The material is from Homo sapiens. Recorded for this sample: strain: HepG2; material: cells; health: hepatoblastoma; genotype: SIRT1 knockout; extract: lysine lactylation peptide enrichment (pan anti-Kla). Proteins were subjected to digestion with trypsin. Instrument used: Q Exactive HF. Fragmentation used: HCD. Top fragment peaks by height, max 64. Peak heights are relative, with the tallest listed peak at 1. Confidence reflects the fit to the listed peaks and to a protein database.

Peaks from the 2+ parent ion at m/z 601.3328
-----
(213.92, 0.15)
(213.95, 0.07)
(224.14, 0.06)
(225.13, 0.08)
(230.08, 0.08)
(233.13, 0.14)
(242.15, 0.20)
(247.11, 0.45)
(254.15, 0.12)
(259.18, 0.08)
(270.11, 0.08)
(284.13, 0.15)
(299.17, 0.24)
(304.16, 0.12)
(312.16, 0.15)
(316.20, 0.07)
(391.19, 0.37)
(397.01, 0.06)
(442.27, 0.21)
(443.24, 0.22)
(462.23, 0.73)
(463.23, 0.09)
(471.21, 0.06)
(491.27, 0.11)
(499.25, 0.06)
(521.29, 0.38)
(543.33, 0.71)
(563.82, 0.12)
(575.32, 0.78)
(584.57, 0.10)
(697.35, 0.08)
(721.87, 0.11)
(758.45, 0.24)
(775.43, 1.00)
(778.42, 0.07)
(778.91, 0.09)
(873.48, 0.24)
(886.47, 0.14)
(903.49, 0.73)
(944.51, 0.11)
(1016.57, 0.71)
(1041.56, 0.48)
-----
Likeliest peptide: GQLQK(+72.02)LASER [75%]
Precursor neutral mass: 1200.651 Da
What each peak is:
-----
(213.92, 0.15) [unknown]
(213.95, 0.07) [unknown]
(224.14, 0.06) [unknown]
(225.13, 0.08) [unknown]
(230.08, 0.08) [unknown]
(233.13, 0.14) [unknown]
(242.15, 0.20) [internal-QL]
(247.11, 0.45) [unknown]
(254.15, 0.12) [unknown]
(259.18, 0.08) [unknown]
(270.11, 0.08) [unknown]
(284.13, 0.15) [unknown]
(299.17, 0.24) [b3]
(304.16, 0.12) [y2]
(312.16, 0.15) [unknown]
(316.20, 0.07) [unknown]
(391.19, 0.37) [y3]
(397.01, 0.06) [unknown]
(442.27, 0.21) [internal-LQK(+72.02)]
(443.24, 0.22) [y7-H2O^2]
(462.23, 0.73) [y4]
(463.23, 0.09) [unknown]
(471.21, 0.06) [unknown]
(491.27, 0.11) [unknown]
(499.25, 0.06) [unknown]
(521.29, 0.38) [unknown]
(543.33, 0.71) [unknown]
(563.82, 0.12) [y9-H2O^2]
(575.32, 0.78) [y5]
(584.57, 0.10) [unknown]
(697.35, 0.08) [unknown]
(721.87, 0.11) [unknown]
(758.45, 0.24) [unknown]
(775.43, 1.00) [y6]
(778.42, 0.07) [unknown]
(778.91, 0.09) [unknown]
(873.48, 0.24) [unknown]
(886.47, 0.14) [y7-NH3]
(903.49, 0.73) [y7]
(944.51, 0.11) [unknown]
(1016.57, 0.71) [y8]
(1041.56, 0.48) [unknown]
-----